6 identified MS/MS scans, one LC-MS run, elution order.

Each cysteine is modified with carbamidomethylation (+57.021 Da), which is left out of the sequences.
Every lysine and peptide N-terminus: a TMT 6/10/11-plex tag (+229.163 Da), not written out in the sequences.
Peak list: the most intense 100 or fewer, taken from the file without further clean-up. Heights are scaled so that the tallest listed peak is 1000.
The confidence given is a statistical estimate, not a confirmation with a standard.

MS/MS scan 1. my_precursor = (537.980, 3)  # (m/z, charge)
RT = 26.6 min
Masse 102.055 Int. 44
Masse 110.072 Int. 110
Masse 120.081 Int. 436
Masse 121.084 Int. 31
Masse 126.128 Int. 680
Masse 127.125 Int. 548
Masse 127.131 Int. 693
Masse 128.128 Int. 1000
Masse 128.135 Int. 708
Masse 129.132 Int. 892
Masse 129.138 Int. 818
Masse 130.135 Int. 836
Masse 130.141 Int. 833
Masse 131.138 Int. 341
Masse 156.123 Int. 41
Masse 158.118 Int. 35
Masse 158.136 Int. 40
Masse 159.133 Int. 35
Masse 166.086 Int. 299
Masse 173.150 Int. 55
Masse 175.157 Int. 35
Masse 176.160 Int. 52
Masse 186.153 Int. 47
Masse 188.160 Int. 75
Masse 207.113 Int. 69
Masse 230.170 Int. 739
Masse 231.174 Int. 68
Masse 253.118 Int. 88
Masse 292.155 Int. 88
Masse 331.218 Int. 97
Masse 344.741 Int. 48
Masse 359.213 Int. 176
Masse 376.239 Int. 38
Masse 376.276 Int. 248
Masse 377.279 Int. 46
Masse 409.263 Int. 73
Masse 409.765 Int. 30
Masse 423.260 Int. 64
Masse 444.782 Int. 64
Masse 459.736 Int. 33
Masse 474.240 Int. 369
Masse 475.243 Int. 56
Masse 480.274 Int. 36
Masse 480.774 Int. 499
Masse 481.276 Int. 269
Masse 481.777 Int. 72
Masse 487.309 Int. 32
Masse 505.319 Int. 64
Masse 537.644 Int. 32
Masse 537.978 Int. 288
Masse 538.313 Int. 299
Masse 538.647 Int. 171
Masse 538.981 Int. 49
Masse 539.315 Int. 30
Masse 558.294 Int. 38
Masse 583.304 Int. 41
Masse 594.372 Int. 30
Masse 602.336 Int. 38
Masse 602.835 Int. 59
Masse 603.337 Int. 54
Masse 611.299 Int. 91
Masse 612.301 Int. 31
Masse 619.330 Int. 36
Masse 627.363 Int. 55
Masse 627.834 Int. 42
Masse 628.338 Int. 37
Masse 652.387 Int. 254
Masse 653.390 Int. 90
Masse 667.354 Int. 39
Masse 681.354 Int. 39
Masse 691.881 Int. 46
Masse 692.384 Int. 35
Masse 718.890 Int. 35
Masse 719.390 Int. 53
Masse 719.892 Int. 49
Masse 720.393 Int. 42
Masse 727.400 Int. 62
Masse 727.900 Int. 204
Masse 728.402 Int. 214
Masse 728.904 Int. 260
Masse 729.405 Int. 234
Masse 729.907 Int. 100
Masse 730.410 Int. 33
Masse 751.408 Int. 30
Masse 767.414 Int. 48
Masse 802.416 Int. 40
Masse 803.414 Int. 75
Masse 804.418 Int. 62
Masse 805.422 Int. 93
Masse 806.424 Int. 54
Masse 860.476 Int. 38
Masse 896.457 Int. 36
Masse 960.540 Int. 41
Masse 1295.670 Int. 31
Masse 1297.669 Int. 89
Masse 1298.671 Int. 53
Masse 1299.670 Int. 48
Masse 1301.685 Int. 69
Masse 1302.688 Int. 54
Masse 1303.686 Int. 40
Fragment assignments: y1 = 376.28 | y2 = 505.32 | y3 = 652.39 | y4 = 767.41 | y5 = 896.46 | y6++ = 627.36 | b1 = 359.21 | b3++ = 423.26 | b4 = 960.54 | b4++ = 480.77 | y2-H2O = 487.31 | a1 = 331.22 | prec+++ = 537.98 | KED internal = 602.34 | E immonium = 102.06 | F immonium = 120.08 | intact tag = 230.17 | tag reporter = 126.13 | tag reporter = 127.13 | tag reporter = 127.13 | tag reporter = 128.13 | tag reporter = 128.14 | tag reporter = 129.13 | tag reporter = 129.14 | tag reporter = 130.14 | tag reporter = 130.14 | tag reporter = 131.14 | F immonium M+1 = 121.08 | intact tag M+1 = 231.17 | y1 M+1 = 377.28 | b4++ M+1 = 481.28 | b4++ M+2 = 481.78 | prec+++ M+1 = 538.31 | prec+++ M+2 = 538.65 | prec+++ M+3 = 538.98 | y3 M+1 = 653.39
Leading candidate: EKEDFEK (prob. 99%)
Elemental formula: C64[13C]12H121N12[15N]3O22
Taxon: Mus musculus

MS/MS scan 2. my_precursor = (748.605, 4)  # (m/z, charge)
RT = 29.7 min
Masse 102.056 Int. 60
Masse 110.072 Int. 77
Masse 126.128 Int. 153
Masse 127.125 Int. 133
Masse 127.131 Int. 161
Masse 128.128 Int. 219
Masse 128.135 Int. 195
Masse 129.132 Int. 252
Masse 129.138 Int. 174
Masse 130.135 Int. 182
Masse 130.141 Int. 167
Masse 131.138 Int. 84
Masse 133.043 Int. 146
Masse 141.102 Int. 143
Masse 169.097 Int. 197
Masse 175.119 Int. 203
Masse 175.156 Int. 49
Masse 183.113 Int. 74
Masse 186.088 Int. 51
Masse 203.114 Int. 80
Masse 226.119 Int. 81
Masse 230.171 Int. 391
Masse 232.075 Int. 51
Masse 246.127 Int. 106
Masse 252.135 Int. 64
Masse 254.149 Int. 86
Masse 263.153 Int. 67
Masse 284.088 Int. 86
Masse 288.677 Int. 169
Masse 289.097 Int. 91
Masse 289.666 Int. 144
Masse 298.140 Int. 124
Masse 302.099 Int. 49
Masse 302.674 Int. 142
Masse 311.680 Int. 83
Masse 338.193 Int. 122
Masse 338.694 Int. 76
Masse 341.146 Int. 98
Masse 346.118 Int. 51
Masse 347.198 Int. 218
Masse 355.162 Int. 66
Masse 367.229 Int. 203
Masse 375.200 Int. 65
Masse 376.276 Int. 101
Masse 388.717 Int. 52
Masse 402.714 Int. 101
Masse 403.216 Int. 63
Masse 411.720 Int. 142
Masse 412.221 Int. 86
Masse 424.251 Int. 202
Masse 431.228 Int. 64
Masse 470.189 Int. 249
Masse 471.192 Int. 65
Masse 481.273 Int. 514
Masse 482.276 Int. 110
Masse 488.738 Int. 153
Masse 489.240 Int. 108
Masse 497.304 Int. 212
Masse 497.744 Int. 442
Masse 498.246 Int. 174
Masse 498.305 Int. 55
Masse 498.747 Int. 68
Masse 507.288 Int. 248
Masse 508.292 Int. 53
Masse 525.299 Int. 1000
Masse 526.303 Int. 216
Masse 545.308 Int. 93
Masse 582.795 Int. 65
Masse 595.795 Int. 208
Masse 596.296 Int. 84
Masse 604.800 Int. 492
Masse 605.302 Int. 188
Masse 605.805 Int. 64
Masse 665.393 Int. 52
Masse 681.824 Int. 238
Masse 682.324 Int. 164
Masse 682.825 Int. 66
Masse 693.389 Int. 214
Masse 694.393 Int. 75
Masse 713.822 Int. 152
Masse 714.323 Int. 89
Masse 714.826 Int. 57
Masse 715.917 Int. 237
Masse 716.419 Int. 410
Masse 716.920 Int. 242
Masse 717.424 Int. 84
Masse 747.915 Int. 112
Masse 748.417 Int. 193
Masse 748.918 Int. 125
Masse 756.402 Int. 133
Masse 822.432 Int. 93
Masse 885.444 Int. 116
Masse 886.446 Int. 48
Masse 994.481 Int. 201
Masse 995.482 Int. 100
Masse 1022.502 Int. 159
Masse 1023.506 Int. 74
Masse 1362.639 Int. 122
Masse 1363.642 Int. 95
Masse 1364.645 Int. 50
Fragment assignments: y1 = 175.12 | y3 = 375.20 | y5 = 545.31 | y12++ = 713.82 | b1 = 367.23 | b2 = 424.25 | b3 = 525.30 | b3++ = 263.15 | b4++ = 311.68 | b5 = 693.39 | b5++ = 347.20 | b6 = 822.43 | b6++ = 411.72 | b8 = 994.48 | b8++ = 497.74 | b10++ = 582.80 | y7-CH4SO = 756.40 | y8-CH4SO = 885.44 | y9-CH4SO = 1022.50 | y12-CH4SO = 1362.64 | y12-CH4SO++ = 681.82 | b3-H2O = 507.29 | b3-H2O++ = 254.15 | b4-H2O++ = 302.67 | b5-H2O++ = 338.19 | b6-H2O++ = 402.71 | b7-H2O++ = 431.23 | b8-H2O++ = 488.74 | a3 = 497.30 | a5 = 665.39 | PA-CO internal = 141.10 | PA internal = 169.10 | QG internal = 186.09 | PQ internal = 226.12 | AC internal = 232.08 | EGD-H2O internal = 284.09 | GAC internal = 289.10 | PAE internal = 298.14 | EGD internal = 302.10 | PQD internal = 341.15 | GGAC internal = 346.12 | PAEG internal = 355.16 | PAEGD internal = 470.19 | E immonium = 102.06 | H immonium = 110.07 | C(cam) immonium = 133.04 | intact tag = 230.17 | tag reporter = 126.13 | tag reporter = 127.13 | tag reporter = 127.13 | tag reporter = 128.13 | tag reporter = 128.14 | tag reporter = 129.13 | tag reporter = 129.14 | tag reporter = 130.14 | tag reporter = 130.14 | tag reporter = 131.14 | b5-H2O++ M+1 = 338.69 | b6-H2O++ M+1 = 403.22 | b6++ M+1 = 412.22 | PAEGD internal M+1 = 471.19 | b8-H2O++ M+1 = 489.24 | b8++ M+1 = 498.25 | a3 M+1 = 498.31 | b8++ M+2 = 498.75 | b3-H2O M+1 = 508.29 | b3 M+1 = 526.30 | y12-CH4SO++ M+1 = 682.32 | y12-CH4SO++ M+2 = 682.83 | b5 M+1 = 694.39 | y12++ M+1 = 714.32 | y12++ M+2 = 714.83 | y8-CH4SO M+1 = 886.45 | b8 M+1 = 995.48 | y9-CH4SO M+1 = 1023.51 | y12-CH4SO M+1 = 1363.64 | y12-CH4SO M+2 = 1364.65
Leading candidate: HGTPAEGDLGGACLPQDHEM[Oxidation]QGLAER (prob. 99%)
Elemental formula: C120[13C]4H196N37[15N]O44S2
Taxon: Mus musculus

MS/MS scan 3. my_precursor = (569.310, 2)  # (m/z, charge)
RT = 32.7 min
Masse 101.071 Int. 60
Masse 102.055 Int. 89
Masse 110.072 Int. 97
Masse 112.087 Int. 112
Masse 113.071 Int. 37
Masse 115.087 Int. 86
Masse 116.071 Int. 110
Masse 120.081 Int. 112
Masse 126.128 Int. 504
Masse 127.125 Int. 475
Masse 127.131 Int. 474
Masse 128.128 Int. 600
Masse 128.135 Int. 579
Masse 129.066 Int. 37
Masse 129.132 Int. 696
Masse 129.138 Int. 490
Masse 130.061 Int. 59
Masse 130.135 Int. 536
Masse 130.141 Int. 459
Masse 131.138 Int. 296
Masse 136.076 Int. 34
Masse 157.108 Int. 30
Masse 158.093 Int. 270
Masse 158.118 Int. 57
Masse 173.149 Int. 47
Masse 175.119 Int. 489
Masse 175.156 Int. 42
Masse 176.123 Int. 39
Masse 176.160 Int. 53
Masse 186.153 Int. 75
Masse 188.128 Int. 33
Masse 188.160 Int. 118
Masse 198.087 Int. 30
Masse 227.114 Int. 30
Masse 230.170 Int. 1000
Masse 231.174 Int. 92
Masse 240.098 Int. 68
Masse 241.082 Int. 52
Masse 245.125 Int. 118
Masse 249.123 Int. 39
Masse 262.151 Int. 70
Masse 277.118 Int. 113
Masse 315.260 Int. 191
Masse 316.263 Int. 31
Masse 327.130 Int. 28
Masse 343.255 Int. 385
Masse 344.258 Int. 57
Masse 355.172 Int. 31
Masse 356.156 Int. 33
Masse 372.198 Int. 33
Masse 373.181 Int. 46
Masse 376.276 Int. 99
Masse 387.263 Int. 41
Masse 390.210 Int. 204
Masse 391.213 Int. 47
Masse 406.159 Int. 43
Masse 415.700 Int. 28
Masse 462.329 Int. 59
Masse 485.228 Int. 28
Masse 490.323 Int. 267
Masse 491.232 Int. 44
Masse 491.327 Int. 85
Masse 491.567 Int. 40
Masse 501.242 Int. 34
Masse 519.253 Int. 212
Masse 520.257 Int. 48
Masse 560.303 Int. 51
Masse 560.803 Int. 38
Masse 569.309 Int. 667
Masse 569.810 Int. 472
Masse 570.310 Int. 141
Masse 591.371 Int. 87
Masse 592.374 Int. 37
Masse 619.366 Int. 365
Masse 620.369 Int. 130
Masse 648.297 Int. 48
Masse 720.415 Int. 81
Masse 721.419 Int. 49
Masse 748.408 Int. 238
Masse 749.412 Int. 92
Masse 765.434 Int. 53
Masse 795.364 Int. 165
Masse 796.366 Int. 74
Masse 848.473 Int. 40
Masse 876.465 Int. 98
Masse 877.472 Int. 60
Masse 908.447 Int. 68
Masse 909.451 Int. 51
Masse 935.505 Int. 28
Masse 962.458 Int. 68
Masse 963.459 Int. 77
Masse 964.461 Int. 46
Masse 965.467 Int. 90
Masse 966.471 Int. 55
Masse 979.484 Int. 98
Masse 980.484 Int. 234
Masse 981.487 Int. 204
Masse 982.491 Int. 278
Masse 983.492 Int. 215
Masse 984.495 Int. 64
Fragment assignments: y1 = 175.12 | y2 = 262.15 | y3 = 390.21 | y4 = 519.25 | y5 = 648.30 | y6 = 795.36 | b1 = 343.26 | b2 = 490.32 | b3 = 619.37 | b4 = 748.41 | b5 = 876.47 | y1-H2O = 157.11 | y1-NH3 = 158.09 | y2-NH3 = 245.13 | y3-H2O = 372.20 | y3-NH3 = 373.18 | y4-H2O = 501.24 | a1 = 315.26 | a2 = 462.33 | a3 = 591.37 | a4 = 720.42 | a5 = 848.47 | prec-H2O++ = 560.30 | prec++ = 569.31 | FE-CO internal = 249.12 | FE internal = 277.12 | FEE internal = 406.16 | Q immonium = 101.07 | E immonium = 102.06 | R-NH3 immonium = 112.09 | F immonium = 120.08 | intact tag = 230.17 | tag reporter = 126.13 | tag reporter = 127.13 | tag reporter = 127.13 | tag reporter = 128.13 | tag reporter = 128.14 | tag reporter = 129.13 | tag reporter = 129.14 | tag reporter = 130.14 | tag reporter = 130.14 | tag reporter = 131.14 | y1 M+1 = 176.12 | intact tag M+1 = 231.17 | a1 M+1 = 316.26 | b1 M+1 = 344.26 | y3 M+1 = 391.21 | b2 M+1 = 491.33 | y4 M+1 = 520.26 | prec-H2O++ M+1 = 560.80 | prec++ M+1 = 569.81 | prec++ M+2 = 570.31 | a3 M+1 = 592.37 | b3 M+1 = 620.37 | a4 M+1 = 721.42 | b4 M+1 = 749.41 | y6 M+1 = 796.37 | b5 M+1 = 877.47
Leading candidate: LFEEQSR (prob. 99%)
Elemental formula: C47[13C]4H81N12[15N]O16
Taxon: Mus musculus

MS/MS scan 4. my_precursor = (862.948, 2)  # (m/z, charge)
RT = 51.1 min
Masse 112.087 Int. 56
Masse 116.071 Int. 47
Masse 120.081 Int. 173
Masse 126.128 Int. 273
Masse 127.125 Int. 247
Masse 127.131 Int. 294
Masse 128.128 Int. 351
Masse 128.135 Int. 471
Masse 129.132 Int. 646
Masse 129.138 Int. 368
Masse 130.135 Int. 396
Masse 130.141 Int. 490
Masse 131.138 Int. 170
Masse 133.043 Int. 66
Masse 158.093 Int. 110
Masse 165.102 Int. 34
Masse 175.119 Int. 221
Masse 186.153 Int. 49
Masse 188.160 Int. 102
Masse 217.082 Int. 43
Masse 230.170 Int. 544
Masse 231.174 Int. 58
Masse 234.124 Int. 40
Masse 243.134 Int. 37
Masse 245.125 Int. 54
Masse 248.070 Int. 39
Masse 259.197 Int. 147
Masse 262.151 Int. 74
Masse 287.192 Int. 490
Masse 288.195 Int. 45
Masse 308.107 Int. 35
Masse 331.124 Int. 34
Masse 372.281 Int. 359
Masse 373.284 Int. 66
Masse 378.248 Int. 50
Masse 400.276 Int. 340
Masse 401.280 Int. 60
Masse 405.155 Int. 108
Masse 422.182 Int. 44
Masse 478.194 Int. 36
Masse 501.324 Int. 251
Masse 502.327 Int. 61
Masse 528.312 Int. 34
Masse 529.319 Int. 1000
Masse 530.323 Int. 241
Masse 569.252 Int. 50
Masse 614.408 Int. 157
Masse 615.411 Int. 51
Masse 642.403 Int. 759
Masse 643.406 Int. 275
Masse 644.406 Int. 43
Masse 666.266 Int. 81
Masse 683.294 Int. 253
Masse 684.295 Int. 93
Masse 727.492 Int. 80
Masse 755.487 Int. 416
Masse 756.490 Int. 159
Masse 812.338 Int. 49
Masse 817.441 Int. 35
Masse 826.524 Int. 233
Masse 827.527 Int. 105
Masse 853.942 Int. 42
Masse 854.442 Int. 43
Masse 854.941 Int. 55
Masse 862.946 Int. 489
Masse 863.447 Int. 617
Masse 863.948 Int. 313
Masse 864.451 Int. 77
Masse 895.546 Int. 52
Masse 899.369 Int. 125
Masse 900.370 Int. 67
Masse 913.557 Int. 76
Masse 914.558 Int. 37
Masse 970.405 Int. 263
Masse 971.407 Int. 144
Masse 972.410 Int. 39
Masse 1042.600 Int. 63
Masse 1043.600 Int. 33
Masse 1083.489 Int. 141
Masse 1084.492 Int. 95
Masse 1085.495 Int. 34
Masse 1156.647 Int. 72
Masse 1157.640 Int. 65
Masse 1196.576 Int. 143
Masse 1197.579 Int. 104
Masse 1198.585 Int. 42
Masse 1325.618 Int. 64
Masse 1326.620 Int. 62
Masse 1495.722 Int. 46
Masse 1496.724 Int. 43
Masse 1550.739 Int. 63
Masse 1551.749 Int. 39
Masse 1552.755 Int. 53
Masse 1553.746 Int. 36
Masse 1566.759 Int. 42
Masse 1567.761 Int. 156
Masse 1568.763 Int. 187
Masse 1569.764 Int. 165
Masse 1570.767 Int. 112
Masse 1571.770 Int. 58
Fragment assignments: y1 = 175.12 | y2 = 262.15 | y3 = 422.18 | y4 = 569.25 | y5 = 683.29 | y6 = 812.34 | y7 = 899.37 | y8 = 970.41 | y9 = 1083.49 | y10 = 1196.58 | y11 = 1325.62 | b1 = 287.19 | b2 = 400.28 | b3 = 529.32 | b4 = 642.40 | b5 = 755.49 | b6 = 826.52 | b7 = 913.56 | b8 = 1042.60 | b9 = 1156.65 | y1-NH3 = 158.09 | y2-NH3 = 245.13 | y3-NH3 = 405.16 | y5-NH3 = 666.27 | b7-H2O = 895.55 | a1 = 259.20 | a2 = 372.28 | a3 = 501.32 | a4 = 614.41 | a5 = 727.49 | prec-H2O++ = 853.94 | prec++ = 862.95 | SE internal = 217.08 | LE internal = 243.13 | CS internal = 248.07 | FC internal = 308.11 | SEN internal = 331.12 | SENF internal = 478.19 | R-NH3 immonium = 112.09 | F immonium = 120.08 | C(cam) immonium = 133.04 | intact tag = 230.17 | tag reporter = 126.13 | tag reporter = 127.13 | tag reporter = 127.13 | tag reporter = 128.13 | tag reporter = 128.14 | tag reporter = 129.13 | tag reporter = 129.14 | tag reporter = 130.14 | tag reporter = 130.14 | tag reporter = 131.14 | intact tag M+1 = 231.17 | b1 M+1 = 288.20 | a2 M+1 = 373.28 | b2 M+1 = 401.28 | a3 M+1 = 502.33 | b3 M+1 = 530.32 | a4 M+1 = 615.41 | b4 M+1 = 643.41 | b4 M+2 = 644.41 | y5 M+1 = 684.30 | b5 M+1 = 756.49 | b6 M+1 = 827.53 | prec-H2O++ M+1 = 854.44 | prec-H2O++ M+2 = 854.94 | prec++ M+1 = 863.45 | prec++ M+2 = 863.95 | prec++ M+3 = 864.45 | y7 M+1 = 900.37 | b7 M+1 = 914.56 | y8 M+1 = 971.41 | y8 M+2 = 972.41 | b8 M+1 = 1043.60 | y9 M+1 = 1084.49 | y9 M+2 = 1085.50 | y10 M+1 = 1197.58 | y10 M+2 = 1198.59 | y11 M+1 = 1326.62
Leading candidate: GLELIASENFCSR (prob. 99%)
Elemental formula: C71[13C]4H122N19[15N]O24S
Taxon: Mus musculus

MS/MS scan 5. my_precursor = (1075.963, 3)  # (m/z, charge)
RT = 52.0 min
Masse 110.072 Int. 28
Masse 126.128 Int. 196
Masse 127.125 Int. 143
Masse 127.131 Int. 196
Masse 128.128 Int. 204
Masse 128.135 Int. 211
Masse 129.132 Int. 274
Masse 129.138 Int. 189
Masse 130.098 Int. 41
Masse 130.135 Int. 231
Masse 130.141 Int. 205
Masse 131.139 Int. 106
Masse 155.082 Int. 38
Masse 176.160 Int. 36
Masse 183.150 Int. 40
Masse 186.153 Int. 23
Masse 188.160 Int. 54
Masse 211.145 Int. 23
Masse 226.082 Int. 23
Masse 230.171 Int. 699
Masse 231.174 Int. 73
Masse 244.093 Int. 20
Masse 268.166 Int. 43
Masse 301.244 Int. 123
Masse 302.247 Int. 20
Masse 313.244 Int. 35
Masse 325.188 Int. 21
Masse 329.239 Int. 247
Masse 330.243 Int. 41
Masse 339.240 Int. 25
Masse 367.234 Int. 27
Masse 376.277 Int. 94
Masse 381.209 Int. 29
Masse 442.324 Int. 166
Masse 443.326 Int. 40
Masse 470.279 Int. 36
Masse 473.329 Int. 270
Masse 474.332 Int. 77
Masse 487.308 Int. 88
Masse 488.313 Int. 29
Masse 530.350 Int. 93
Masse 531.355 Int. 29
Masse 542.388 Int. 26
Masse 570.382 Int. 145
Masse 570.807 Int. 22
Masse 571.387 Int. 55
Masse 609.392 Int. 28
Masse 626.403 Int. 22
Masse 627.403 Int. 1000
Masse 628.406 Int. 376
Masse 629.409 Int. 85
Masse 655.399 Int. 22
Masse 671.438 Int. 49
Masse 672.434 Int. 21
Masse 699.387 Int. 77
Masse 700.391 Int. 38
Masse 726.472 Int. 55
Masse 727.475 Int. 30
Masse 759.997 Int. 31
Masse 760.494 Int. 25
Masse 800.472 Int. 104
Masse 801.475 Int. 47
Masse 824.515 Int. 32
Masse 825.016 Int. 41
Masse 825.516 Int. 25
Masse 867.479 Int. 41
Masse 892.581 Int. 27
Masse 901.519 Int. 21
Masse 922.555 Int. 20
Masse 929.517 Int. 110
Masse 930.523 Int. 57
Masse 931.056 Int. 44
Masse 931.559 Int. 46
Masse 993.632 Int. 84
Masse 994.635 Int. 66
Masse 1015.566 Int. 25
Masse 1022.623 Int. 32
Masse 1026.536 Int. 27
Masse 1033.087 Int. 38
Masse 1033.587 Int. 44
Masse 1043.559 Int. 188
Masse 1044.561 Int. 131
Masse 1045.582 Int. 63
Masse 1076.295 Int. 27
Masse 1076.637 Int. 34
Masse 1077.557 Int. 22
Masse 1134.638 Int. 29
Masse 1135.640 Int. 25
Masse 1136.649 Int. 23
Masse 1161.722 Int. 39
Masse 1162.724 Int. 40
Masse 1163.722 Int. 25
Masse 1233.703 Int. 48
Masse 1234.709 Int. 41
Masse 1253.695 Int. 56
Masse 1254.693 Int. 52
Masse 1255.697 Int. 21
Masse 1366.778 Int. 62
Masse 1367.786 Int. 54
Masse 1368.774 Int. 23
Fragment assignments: y1 = 376.28 | y2 = 473.33 | y3 = 530.35 | y4 = 627.40 | y5 = 726.47 | y8 = 993.63 | y10 = 1161.72 | y11++ = 760.00 | y12++ = 824.52 | b1 = 329.24 | b2 = 442.32 | b3 = 570.38 | b5 = 800.47 | b6 = 929.52 | b7 = 1043.56 | b9 = 1253.70 | b10 = 1366.78 | b14++ = 1033.09 | y4-H2O = 609.39 | b7-NH3 = 1026.54 | a1 = 301.24 | a3 = 542.39 | a6 = 901.52 | a7 = 1015.57 | PG internal = 155.08 | PL-CO internal = 183.15 | PL internal = 211.15 | EN-H2O internal = 226.08 | EN internal = 244.09 | PGL internal = 268.17 | NPL internal = 325.19 | PGLV internal = 367.23 | EK internal = 487.31 | EKPA internal = 655.40 | PDEK internal = 699.39 | PDEKPA internal = 867.48 | intact tag = 230.17 | tag reporter = 126.13 | tag reporter = 127.13 | tag reporter = 127.13 | tag reporter = 128.13 | tag reporter = 128.14 | tag reporter = 129.13 | tag reporter = 129.14 | tag reporter = 130.14 | tag reporter = 130.14 | tag reporter = 131.14 | intact tag M+1 = 231.17 | a1 M+1 = 302.25 | b1 M+1 = 330.24 | b2 M+1 = 443.33 | y2 M+1 = 474.33 | EK internal M+1 = 488.31 | y3 M+1 = 531.36 | b3 M+1 = 571.39 | y4 M+1 = 628.41 | y4 M+2 = 629.41 | PDEK internal M+1 = 700.39 | y5 M+1 = 727.48 | y11++ M+1 = 760.49 | b5 M+1 = 801.48 | y12++ M+1 = 825.02 | y12++ M+2 = 825.52 | b6 M+1 = 930.52 | y8 M+1 = 994.64 | b14++ M+1 = 1033.59 | b7 M+1 = 1044.56 | y10 M+1 = 1162.72 | y10 M+2 = 1163.72 | b9 M+1 = 1254.69 | b9 M+2 = 1255.70 | b10 M+1 = 1367.79
Leading candidate: VLQTEENPLLPDEKPAPGLVPGPK (prob. 99%)
Elemental formula: C139[13C]12H248N31[15N]3O42

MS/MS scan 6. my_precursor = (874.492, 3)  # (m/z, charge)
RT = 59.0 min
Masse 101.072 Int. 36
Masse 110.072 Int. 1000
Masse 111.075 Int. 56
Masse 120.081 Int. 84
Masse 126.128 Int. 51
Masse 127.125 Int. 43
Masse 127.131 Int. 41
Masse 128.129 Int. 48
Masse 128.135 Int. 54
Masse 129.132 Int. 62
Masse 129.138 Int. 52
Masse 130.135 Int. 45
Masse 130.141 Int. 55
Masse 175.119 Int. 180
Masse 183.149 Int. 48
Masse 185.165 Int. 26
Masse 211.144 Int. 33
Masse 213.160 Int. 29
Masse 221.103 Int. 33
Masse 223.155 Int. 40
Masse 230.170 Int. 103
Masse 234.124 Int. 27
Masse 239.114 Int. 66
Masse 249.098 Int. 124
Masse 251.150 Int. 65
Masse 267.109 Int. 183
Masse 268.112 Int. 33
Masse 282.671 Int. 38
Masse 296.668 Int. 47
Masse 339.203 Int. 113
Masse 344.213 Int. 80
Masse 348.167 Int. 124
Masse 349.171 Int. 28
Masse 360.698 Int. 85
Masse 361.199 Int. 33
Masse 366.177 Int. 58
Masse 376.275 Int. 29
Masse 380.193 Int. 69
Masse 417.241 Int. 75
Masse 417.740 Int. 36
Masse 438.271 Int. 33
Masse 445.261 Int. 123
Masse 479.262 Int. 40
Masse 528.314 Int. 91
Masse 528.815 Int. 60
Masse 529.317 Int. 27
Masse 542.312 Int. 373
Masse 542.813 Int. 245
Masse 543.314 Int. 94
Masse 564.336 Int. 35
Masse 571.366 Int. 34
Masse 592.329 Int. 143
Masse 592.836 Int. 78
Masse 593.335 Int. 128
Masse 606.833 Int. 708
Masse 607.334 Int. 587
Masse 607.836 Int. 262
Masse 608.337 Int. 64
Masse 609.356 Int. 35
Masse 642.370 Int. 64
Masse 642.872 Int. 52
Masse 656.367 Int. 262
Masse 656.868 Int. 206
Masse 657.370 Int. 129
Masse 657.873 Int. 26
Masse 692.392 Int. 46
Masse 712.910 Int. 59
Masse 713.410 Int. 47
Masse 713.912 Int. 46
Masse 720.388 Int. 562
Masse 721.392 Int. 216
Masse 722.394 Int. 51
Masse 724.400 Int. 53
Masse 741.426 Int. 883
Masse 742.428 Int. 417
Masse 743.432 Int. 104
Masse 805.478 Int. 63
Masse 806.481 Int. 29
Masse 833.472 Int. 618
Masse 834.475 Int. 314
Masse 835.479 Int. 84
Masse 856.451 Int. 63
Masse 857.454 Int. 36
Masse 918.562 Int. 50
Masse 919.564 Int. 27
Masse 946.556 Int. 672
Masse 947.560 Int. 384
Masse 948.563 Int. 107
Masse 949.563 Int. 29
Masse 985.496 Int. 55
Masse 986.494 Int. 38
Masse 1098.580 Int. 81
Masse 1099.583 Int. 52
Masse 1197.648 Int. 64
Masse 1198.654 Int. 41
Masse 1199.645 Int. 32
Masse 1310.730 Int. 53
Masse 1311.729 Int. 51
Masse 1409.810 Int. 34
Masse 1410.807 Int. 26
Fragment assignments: y1 = 175.12 | y6 = 741.43 | y7 = 856.45 | y8 = 985.50 | y9 = 1098.58 | y10 = 1197.65 | y11 = 1310.73 | y12 = 1409.81 | b1 = 344.21 | b2 = 445.26 | b3 = 592.33 | b4 = 720.39 | b5 = 833.47 | b6 = 946.56 | b7++ = 542.31 | b8++ = 606.83 | b9++ = 656.37 | b10++ = 712.91 | y6-NH3 = 724.40 | a3 = 564.34 | a4 = 692.39 | a5 = 805.48 | a6 = 918.56 | PI-CO internal = 183.15 | VL-CO internal = 185.17 | PI internal = 211.14 | VL internal = 213.16 | LH-CO internal = 223.16 | HE-CO internal = 239.11 | HE-H2O internal = 249.10 | LH internal = 251.15 | HE internal = 267.11 | PIQ internal = 339.20 | HEV-H2O internal = 348.17 | HEV internal = 366.18 | LHE internal = 380.19 | PIQV internal = 438.27 | LHEV internal = 479.26 | Q immonium = 101.07 | H immonium = 110.07 | F immonium = 120.08 | intact tag = 230.17 | tag reporter = 126.13 | tag reporter = 127.13 | tag reporter = 127.13 | tag reporter = 128.13 | tag reporter = 128.14 | tag reporter = 129.13 | tag reporter = 129.14 | tag reporter = 130.14 | tag reporter = 130.14 | H immonium M+1 = 111.08 | HE internal M+1 = 268.11 | HEV-H2O internal M+1 = 349.17 | b7++ M+1 = 542.81 | b7++ M+2 = 543.31 | b8++ M+1 = 607.33 | b8++ M+2 = 607.84 | b8++ M+3 = 608.34 | b9++ M+1 = 656.87 | b9++ M+2 = 657.37 | b9++ M+3 = 657.87 | b10++ M+1 = 713.41 | b10++ M+2 = 713.91 | b4 M+1 = 721.39 | b4 M+2 = 722.39 | y6 M+1 = 742.43 | y6 M+2 = 743.43 | a5 M+1 = 806.48 | b5 M+1 = 834.48 | b5 M+2 = 835.48 | y7 M+1 = 857.45 | a6 M+1 = 919.56 | b6 M+1 = 947.56 | b6 M+2 = 948.56 | b6 M+3 = 949.56 | y8 M+1 = 986.49 | y9 M+1 = 1099.58 | y10 M+1 = 1198.65 | y11 M+1 = 1311.73 | y12 M+1 = 1410.81
Leading candidate: NTFQLLHEVLVIEDPIQVER (prob. 99%)
Elemental formula: C116[13C]4H194N29[15N]O35
Taxon: Mus musculus

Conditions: The sample originates from Mus musculus. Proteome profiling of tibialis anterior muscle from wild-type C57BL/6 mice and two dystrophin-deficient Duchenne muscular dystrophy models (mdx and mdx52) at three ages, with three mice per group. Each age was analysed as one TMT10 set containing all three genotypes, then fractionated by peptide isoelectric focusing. Conditions of this sample: strain: C57BL/6 background; material: tibialis anterior muscle; health: mixed: healthy and Duchenne muscular dystrophy models; multiplexed genotypes: wild type, mdx, mdx52 (3 mice each); fraction: IEF fraction 47. Digestion enzyme: trypsin. Instrument = Q Exactive; fragmentation = HCD.